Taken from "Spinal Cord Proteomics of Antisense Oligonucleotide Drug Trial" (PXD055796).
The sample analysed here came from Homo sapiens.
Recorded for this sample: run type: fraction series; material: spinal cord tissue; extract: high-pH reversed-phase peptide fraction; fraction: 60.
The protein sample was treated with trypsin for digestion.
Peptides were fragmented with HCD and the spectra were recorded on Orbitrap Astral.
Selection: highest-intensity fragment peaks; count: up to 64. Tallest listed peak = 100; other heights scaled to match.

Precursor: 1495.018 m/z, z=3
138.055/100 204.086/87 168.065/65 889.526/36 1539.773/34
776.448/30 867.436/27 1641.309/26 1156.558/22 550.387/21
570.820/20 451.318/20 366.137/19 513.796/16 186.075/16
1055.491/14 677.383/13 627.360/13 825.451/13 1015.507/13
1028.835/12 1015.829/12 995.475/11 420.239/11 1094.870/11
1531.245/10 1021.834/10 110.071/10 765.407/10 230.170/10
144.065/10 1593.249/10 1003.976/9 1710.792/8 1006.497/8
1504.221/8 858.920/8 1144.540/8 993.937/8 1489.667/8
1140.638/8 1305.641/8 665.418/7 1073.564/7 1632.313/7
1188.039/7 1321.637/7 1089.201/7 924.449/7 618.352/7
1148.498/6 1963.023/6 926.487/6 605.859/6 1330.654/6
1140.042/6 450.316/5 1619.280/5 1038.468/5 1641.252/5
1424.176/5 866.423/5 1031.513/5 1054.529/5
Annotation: 451.318 = y1 +K[TMTpro], 550.387 = y2 +V, 665.418 = y3 +D, 825.451 = y4 +C[Carbamidomethyl], 926.487 = y5 +T, 1073.564 = y6 +F, 1710.792 = y12, 420.239 = b1 +[TMTpro]-D, 677.383 = b4 +GSI, 776.448 = b5 +V, 889.526 = b6 +I, 513.796 = b7++ +H, 1140.638 = b8 +N, 570.820 = b8++, 627.360 = b9++ +L, 867.436 = b13++, 924.449 = b14++ +N, 1321.637 = y21-NH3++, 618.352 = b9-H2O++, 858.920 = b13-NH3++, 138.055 = HexNAc fragment oxonium, 144.065 = HexNAc fragment oxonium, 168.065 = HexNAc-2H2O oxonium, 186.075 = HexNAc-H2O oxonium, 204.086 = HexNAc oxonium, 366.137 = HexHexNAc oxonium, 1539.773 = Y0++, 1641.309 = Y1++, 110.071 = imm. H
What it could be: {"[TMTpro]-DGSIVIHNLDYSDNGTFTC[Carbamidomethyl]DVK[TMTpro] plus an N-glycan near 1404 Da; its composition is open, taking the precursor as the M+1 isotope peak": "90%"}